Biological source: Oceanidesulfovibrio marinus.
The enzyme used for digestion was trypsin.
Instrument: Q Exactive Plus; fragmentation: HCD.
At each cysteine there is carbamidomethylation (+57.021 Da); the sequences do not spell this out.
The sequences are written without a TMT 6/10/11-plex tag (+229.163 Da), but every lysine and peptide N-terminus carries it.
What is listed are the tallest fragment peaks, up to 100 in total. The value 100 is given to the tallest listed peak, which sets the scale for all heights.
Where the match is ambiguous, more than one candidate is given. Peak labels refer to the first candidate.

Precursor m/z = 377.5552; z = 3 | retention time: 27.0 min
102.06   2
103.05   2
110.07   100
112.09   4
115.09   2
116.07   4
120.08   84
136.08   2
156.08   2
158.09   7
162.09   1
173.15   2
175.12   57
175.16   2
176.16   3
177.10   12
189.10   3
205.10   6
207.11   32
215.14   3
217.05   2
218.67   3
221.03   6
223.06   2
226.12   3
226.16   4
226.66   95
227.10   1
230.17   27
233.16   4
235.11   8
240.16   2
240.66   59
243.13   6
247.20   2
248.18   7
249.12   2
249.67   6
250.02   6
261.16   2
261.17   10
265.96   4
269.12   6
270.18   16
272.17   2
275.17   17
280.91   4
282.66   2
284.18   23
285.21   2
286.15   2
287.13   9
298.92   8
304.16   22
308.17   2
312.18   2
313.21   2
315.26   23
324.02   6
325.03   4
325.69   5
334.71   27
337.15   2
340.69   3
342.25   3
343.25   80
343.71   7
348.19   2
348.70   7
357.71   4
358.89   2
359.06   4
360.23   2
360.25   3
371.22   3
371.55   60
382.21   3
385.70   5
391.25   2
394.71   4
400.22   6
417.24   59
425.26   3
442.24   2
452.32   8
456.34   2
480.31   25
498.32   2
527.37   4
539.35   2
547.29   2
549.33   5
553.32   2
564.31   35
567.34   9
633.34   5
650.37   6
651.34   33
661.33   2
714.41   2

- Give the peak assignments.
  175.12 → y1 +R
304.16 → y2 +E
417.24 → y3 +L
564.31 → y4 +F
282.66 → y4^2
651.34 → y5 +S
394.71 → y6^2 +H
343.25 → b1 +L
480.31 → b2 +H
240.66 → b2^2
567.34 → b3 +S
284.18 → b3^2
714.41 → b4 +F
357.71 → b4^2
158.09 → y1-17
286.15 → y2-18
287.13 → y2-17
400.22 → y3-17
547.29 → y4-17
633.34 → y5-18
385.70 → y6-18^2
549.33 → b3-18
275.17 → b3-18^2
348.70 → b4-18^2
315.26 → a1
452.32 → a2
539.35 → a3
371.55 → prec-18^3
207.11 → internal-SF-28
215.14 → internal-LE-28
233.16 → internal-FL-28
235.11 → internal-SF
243.13 → internal-LE
261.16 → internal-FL
348.19 → internal-SFL
102.06 → immonium E
110.07 → immonium H
112.09 → immonium R-17
120.08 → immonium F
230.17 → whole tag

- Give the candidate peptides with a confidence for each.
  LHSFLER
P(correct): 99%

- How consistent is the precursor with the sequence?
  The theoretical value, m/z 377.5555, yields a relative error of -0.8 ppm.

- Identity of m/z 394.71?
  For m/z 394.71, the assignment is y6^2: the last 6 residues (HSFLER), charge 2+.

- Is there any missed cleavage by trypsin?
  No site was missed.

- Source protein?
  Flavodoxin family protein (E8L03_11345, A0ABX6NFV2), residues 101 to 107; the same sequence is also encoded elsewhere (other genes: 1).